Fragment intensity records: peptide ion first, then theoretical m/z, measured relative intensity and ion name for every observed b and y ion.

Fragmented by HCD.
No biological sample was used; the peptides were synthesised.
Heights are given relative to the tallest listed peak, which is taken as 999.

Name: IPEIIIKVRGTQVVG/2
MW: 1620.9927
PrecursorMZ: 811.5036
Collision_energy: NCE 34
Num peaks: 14
211.144 281 b2+
340.187 999 b3+
453.271 598 b4+
566.355 247 b5+
674.919 203 b12++
716.405 196 y7+
724.453 166 b13++
754.962 488 y14++
773.988 104 b14++
815.473 293 y8+
943.568 460 y9+
1056.652 665 y10+
1169.736 443 y11+
1411.863 201 y13+

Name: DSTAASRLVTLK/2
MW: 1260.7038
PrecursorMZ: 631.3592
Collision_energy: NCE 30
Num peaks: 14
147.113 549 y1+
260.197 185 y2+
361.245 256 y3+
479.806 121 y9++
501.764 43 b10++
530.330 69 y10++
573.846 999 y11++
802.405 56 b8+
816.530 68 y7+
887.567 171 y8+
901.474 228 b9+
958.604 250 y9+
1002.521 334 b10+
1115.605 289 b11+

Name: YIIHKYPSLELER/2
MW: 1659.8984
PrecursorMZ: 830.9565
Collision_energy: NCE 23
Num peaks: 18
175.119 71 y1+
277.155 139 b2+
390.239 47 b3+
417.246 74 y3+
527.298 383 b4+
567.811 40 y9++
636.341 999 y10++
655.393 604 b5+
692.883 672 y11++
749.425 71 y12++
818.456 475 b6+
843.457 759 y7+
1006.520 953 y8+
1134.615 476 y9+
1244.667 38 b10+
1271.674 171 y10+
1384.758 42 y11+
1486.794 28 b12+

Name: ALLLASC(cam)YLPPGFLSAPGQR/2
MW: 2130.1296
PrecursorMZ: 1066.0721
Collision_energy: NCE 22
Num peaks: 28
175.119 26 y1+
185.128 11 b2+
298.213 40 b3+
411.297 30 b4+
457.252 208 y4+
482.334 36 b5+
528.289 35 y5+
563.804 20 y11++
569.366 27 b6+
615.321 79 y6+
728.405 34 y7+
729.396 47 b7+
875.473 46 y8+
892.460 226 b8+
917.469 24 y17++
1005.544 390 b9+
1029.548 66 y10+
1030.553 30 y19++
1102.597 17 b10+
1126.600 999 y11+
1239.684 96 y12+
1402.748 42 y13+
1403.739 52 b13+
1516.823 22 b14+
1562.778 26 y14+
1649.810 30 y15+
1674.892 24 b16+
1720.848 20 y16+

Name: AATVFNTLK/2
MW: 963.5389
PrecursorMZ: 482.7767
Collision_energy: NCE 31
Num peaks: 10
143.081 246 b2+
147.113 146 y1+
244.129 114 b3+
260.197 42 y2+
361.245 66 y3+
475.287 121 y4+
622.356 999 y5+
721.424 369 y6+
822.472 400 y7+
893.509 53 y8+

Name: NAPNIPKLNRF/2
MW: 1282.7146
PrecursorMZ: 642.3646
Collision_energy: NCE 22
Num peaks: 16
166.086 9 y1+
186.087 49 b2+
283.140 17 b3+
322.187 6 y2+
397.183 23 b4+
436.230 17 y3+
444.277 7 y7++
510.267 119 b5+
549.314 14 y4+
549.825 999 y9++
559.825 26 b10++
585.343 79 y10++
774.462 235 y6+
887.546 14 y7+
1001.589 12 y8+
1098.642 72 y9+

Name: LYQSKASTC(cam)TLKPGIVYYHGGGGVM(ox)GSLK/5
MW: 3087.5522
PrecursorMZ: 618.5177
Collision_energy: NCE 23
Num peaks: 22
147.113 78 y1+
260.197 37 y2+
277.155 999 b2+
404.250 101 y4+
405.213 146 b3+
440.232 48 b8++
508.253 109 y11++
551.286 116 y5+
569.956 194 y17+++
612.654 349 y18+++
650.349 166 y19+++
671.316 166 y13++
691.361 135 b12++
720.851 109 y14++
737.375 208 y21+++
737.714 227 b19+++
771.057 90 y22+++
800.068 124 y23+++
823.747 106 y24+++
854.430 312 y17++
878.440 230 y10+
879.457 100 b8+